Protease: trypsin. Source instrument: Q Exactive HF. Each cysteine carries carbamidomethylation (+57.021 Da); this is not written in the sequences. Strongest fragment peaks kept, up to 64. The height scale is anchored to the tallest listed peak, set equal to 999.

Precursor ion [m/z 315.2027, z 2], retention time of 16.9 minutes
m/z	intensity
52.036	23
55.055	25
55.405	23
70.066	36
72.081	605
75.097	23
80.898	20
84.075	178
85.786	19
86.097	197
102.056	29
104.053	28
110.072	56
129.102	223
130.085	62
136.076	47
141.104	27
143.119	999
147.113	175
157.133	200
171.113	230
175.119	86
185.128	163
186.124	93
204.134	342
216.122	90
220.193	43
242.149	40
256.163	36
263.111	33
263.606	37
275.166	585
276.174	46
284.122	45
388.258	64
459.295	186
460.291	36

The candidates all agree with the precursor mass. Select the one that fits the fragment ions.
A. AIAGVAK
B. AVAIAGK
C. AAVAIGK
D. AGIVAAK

The peptide is AVAIAGK (B).

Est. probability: 95%
Fragment assignments: V immonium 72.081, L/I immonium 86.097, y1-H2O 129.102, y1-NH3 130.085, a2 143.119, y1 147.113, internal AI-CO 157.133, b2 171.113, internal AI 185.128, y2-H2O 186.124, y2 204.134, b3 242.149, internal AIA 256.163, y3 275.166, y4 388.258, y5 459.295